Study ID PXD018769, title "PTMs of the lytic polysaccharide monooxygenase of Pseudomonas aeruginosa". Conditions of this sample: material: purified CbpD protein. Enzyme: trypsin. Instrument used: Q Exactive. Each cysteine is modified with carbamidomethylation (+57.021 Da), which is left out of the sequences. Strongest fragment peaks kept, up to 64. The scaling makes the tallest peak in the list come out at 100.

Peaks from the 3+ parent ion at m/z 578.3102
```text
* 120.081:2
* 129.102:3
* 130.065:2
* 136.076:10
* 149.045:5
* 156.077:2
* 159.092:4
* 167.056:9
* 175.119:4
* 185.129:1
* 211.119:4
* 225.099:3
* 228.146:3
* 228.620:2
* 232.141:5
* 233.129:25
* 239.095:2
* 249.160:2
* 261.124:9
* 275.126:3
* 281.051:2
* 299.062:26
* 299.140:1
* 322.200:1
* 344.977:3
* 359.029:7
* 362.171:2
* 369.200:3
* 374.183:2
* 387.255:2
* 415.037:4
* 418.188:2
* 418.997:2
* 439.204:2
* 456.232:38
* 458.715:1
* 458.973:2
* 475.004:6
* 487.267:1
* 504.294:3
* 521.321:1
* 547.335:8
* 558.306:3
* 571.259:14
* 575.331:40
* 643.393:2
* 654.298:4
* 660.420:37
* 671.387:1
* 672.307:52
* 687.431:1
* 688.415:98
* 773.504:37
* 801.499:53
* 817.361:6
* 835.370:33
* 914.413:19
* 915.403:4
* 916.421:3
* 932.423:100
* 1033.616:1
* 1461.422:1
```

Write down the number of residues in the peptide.
15 amino acid residues.

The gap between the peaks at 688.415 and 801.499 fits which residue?
A residue mass of 113.084, that of leucine or isoleucine (L/I), matches the observed gap of 113.084.

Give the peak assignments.
y1+ +R 175.119
y2+ +G 232.141
y3+ +H 369.200
y4+ +S 456.232
y4++ 228.620
y5+ +D 571.259
y6+ +T 672.307
y7+ +Y 835.370
y7++ 418.188
y8+ +P 932.423
b2+ +AR 228.146
b4+ +YL 504.294
b5+ +A 575.331
b6+ +L 688.415
b7+ +L 801.499
y4-NH3+ 439.204
y6-H2O+ 654.298
y7-H2O+ 817.361
y8-H2O+ 914.413
y8-NH3+ 915.403
b2-NH3+ 211.119
b3-NH3+ 374.183
b4-NH3+ 487.267
b5-NH3+ 558.306
b6-NH3+ 671.387
a5+ 547.335
a6+ 660.420
a7+ 773.504
LA internal 185.129
SH internal 225.099
PY-CO internal 233.129
PY internal 261.124
PYT internal 362.171
immonium Y 136.076

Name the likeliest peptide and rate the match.
ARYLALLPYTDSHGR
Certainty: secure, 99%

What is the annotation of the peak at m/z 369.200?
Peak at m/z 369.200, assigned y3+: the last 3 residues (HGR), charge 1+.

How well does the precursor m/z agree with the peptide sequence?
Error +1.8 ppm vs. calculated m/z 578.3092.